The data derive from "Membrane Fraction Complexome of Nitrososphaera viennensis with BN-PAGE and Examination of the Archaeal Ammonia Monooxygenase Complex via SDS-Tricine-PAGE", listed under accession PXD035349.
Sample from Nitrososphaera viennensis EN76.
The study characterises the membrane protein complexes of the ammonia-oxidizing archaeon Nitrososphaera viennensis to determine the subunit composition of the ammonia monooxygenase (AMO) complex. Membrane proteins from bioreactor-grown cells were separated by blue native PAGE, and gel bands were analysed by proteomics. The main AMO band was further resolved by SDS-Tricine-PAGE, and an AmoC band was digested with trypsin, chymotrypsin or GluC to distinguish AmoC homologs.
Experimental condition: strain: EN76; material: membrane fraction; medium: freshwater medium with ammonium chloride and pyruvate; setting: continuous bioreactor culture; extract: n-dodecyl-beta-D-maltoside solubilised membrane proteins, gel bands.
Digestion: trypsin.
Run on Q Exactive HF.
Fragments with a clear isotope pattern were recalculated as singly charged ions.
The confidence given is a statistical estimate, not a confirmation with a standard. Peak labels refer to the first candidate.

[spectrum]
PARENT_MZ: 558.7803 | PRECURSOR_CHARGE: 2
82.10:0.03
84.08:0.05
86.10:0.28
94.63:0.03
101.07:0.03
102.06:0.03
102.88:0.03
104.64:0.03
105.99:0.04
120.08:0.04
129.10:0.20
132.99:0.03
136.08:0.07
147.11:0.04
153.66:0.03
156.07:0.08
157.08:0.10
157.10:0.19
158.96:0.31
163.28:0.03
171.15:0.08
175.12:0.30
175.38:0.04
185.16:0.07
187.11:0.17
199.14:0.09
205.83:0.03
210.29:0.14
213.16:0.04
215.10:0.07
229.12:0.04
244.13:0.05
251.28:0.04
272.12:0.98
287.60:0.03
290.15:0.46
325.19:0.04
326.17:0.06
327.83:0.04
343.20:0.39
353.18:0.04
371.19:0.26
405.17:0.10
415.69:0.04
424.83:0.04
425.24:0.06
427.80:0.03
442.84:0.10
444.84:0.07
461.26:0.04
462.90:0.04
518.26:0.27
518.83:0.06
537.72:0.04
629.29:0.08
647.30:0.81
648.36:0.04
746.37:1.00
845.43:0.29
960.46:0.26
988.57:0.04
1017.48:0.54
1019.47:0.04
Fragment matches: y1 +R 175.12, y2 +D 290.15, y3 +D 405.17, y4 +L 518.26, y5 +E 647.30, y6 +V 746.37, y7 +V 845.43, y8 +D 960.46, y9 +G 1017.48, b2 +VG 157.10, b3 +D 272.12, b4 +V 371.19, y5-H2O 629.29, b4-H2O 353.18, a2 129.10, a3 244.13, a4 343.20, internal VV-CO 171.15, internal DV-CO 187.11, internal VV 199.14, internal DV 215.10, internal VE 229.12, immonium L/I 86.10, immonium E 102.06
Peptide: VGDVVELDDR
Confidence in the match: very high, 99%
Modified residues: none; Theoretical neutral mass: 1115.5459 Da; Precursor mass error: +0.2 ppm; Share of listed intensity explained: 77%; Cleavages seen: 9 of 9; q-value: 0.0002; Observed mass: 1115.546 Da; Order taken from the database: none